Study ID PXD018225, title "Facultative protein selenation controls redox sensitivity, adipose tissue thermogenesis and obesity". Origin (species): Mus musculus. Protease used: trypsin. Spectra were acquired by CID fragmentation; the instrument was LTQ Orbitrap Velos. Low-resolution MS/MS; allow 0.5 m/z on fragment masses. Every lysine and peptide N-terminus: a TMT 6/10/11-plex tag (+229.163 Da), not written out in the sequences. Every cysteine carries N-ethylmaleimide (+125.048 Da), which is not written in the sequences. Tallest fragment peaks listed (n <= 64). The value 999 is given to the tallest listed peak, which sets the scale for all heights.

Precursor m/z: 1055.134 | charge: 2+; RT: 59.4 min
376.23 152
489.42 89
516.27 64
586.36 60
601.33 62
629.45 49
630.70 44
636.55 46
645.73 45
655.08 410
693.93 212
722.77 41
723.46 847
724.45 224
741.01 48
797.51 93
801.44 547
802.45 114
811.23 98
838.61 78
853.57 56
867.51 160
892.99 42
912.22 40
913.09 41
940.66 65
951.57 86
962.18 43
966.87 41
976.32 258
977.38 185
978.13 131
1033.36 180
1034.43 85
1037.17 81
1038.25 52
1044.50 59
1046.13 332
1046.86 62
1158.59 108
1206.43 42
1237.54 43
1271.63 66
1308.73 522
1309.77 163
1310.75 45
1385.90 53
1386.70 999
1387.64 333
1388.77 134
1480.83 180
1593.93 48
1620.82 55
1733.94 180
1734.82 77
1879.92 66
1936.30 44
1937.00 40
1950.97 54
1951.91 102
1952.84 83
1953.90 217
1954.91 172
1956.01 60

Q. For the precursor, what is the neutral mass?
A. The expression (m/z − 1.00728) × 2 evaluates to 2108.253 Da.

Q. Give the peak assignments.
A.
1386.70: b9
723.46: y4
801.44: b6
1308.73: y7
655.08: y7++
1387.64: b9 13C
1046.13: parent-H2O++
724.45: y4 13C
693.93: b9++
1480.83: y9
1733.94: b12
1309.77: y7 13C
867.51: b12++
376.23: y1
802.45: b6 13C
1158.59: b7
811.23: b11++
797.51: y10++
489.42: y2
951.57: y6
838.61: y5
1734.82: b12 13C
1271.63: b8
516.27: b3
601.33: a4
1620.82: b11
629.45: b4
741.01: y9++
1593.93: y10
912.22: y12++

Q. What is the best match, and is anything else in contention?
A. GTQLGDKLDSFIK
Probability correct: 99%
Other candidates: n/a